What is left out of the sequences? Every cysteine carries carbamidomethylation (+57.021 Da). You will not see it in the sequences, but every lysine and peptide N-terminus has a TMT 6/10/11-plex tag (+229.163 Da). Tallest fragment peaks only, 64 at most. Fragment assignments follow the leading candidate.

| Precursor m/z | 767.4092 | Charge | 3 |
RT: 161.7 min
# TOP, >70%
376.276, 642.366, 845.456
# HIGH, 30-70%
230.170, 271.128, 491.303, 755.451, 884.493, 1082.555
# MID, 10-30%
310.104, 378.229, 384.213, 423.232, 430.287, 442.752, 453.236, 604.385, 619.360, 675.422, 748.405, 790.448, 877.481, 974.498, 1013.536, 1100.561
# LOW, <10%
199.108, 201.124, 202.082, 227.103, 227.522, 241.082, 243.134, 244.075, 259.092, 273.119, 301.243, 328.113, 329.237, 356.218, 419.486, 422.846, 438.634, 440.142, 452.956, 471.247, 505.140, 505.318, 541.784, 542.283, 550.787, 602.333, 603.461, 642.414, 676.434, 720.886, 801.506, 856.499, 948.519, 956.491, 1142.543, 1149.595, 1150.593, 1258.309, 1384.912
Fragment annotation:
y1+ +K: 376.276
y2+ +E: 505.318
y3+ +N: 619.360
y4+ +E: 748.405
y5+ +P: 845.456
y5++: 423.232
y6+ +E: 974.498
b1+ +V: 329.237
b2+ +T: 430.287
b4+ +PD: 642.366
b5+ +I: 755.451
b6+ +E: 884.493
b7+ +E: 1013.536
b8+ +S: 1100.561
y3-NH3+: 602.333
y6-H2O+: 956.491
b8-H2O+: 1082.555
a1+: 301.243
a6+: 856.499
int(TP): 199.108
int(SL): 201.124
int(EP): 227.103
int(EE-H2O): 241.082
int(IE): 243.134
int(EE): 259.092
int(LLE): 356.218
cleaved tag: 230.170
Suggested sequence: VTPDIEESLLEPENEK (fairly high, 90%)
Mods: only the fixed ones
Bond coverage: 13 of 15
Source protein: Scaffold attachment factor B2 (SAFB2, Q14151)
Observed mass: 2299.206 Da
Stretches of unproven order: P3-D4

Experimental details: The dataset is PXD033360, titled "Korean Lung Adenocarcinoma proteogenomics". Species: Homo sapiens. Enzymatic digestion was performed using trypsin. Which instrument and fragmentation? Q Exactive and HCD.